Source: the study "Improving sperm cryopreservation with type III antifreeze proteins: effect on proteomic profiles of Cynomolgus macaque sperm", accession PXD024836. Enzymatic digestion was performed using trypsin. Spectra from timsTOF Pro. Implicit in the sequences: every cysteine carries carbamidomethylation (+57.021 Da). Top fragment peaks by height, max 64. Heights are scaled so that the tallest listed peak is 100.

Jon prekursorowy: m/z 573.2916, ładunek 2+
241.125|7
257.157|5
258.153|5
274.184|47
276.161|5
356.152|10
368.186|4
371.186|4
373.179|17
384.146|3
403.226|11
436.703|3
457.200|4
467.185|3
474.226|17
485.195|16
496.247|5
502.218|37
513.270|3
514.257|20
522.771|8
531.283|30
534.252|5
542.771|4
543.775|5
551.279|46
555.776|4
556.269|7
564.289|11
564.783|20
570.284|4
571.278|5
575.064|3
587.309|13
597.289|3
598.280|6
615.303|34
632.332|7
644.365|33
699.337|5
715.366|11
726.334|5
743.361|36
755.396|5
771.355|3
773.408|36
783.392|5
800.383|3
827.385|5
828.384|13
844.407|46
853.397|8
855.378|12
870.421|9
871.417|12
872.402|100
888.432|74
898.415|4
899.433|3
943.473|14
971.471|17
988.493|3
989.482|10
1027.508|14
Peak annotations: {"y2 +VR": 274.18, "y3 +E": 403.23, "y4 +Q": 531.28, "y5 +I": 644.37, "y6 +E": 773.41, "y7 +D": 888.43, "y8++ +R": 522.77, "b2 +TR": 258.15, "b3 +D": 373.18, "b4 +E": 502.22, "b5 +I": 615.30, "b6 +Q": 743.36, "b7 +E": 872.40, "b7++": 436.70, "b8 +V": 971.47, "y2-NH3": 257.16, "y4-H2O": 513.27, "y4-NH3": 514.26, "y6-H2O": 755.40, "y7-H2O": 870.42, "y8-NH3": 1027.51, "b2-NH3": 241.13, "b3-NH3": 356.15, "b4-NH3": 485.20, "b5-H2O": 597.29, "b5-NH3": 598.28, "b6-NH3": 726.33, "b7-NH3": 855.38, "a4": 474.23, "a5": 587.31, "a6": 715.37, "a7": 844.41, "a8": 943.47, "precursor-H2O++": 564.29, "precursor-NH3++": 564.78, "internal EIQ": 371.19}
Call: TRDEIQEVR
Estimated probability: 0.99
Modifications: none
Elemental formula: C46H80N16O18
Calculated monoisotopic mass: 1144.5836 Da
Error: -13.1 ppm
Matched intensity: 80%
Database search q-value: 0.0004